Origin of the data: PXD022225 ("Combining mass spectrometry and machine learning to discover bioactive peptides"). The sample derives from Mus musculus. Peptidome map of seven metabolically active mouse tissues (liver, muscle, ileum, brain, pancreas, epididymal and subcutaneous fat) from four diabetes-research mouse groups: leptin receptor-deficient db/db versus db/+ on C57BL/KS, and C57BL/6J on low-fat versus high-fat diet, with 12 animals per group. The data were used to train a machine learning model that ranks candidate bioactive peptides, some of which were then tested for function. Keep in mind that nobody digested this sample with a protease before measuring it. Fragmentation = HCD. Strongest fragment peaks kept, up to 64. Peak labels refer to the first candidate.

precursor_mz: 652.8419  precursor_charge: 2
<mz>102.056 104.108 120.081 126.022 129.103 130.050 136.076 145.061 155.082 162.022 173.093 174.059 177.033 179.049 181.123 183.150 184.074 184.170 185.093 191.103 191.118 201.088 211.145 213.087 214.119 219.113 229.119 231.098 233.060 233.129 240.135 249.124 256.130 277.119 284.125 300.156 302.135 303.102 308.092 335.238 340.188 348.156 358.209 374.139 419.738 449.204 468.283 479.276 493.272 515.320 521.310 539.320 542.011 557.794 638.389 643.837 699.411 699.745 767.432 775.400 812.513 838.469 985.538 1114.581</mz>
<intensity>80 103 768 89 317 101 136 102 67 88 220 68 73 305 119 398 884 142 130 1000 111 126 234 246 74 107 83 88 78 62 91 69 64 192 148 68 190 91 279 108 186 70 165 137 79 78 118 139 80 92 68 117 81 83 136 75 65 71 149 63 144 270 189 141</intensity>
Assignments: 102.056 = imm(E), 120.081 = imm(F), 173.093 = y2-H2O, 183.150 = a2, 191.103 = y2, 191.118 = internal AF-CO, 201.088 = internal EA, 211.145 = b2, 213.087 = internal ET-H2O, 219.113 = internal AF, 229.119 = internal VE, 231.098 = internal ET, 249.124 = internal FE-CO, 277.119 = internal FE, 300.156 = internal AVE, 302.135 = y3-H2O, 340.188 = b3, 348.156 = internal EAF, 419.738 = b8++, 449.204 = y4-H2O, 468.283 = b4, 493.272 = b9++, 521.310 = b5-H2O, 539.320 = b5, 557.794 = b10++, 638.389 = b6, 643.837 = parent-H2O++, 767.432 = b7, 838.469 = b8, 985.538 = b9, 1114.581 = b10
Ranked matches: {"PLEKAVEAFETA": "99%"}
Mods: none; Precursor mass error: +2.5 ppm; Matched intensity: 55%; Protein: Sorbitol dehydrogenase (Sord, Q64442); Protein positions: 327-338; Organism: Mus musculus; Observed mass: 1303.669 Da; Order taken from the database: P1-L2, T11-A12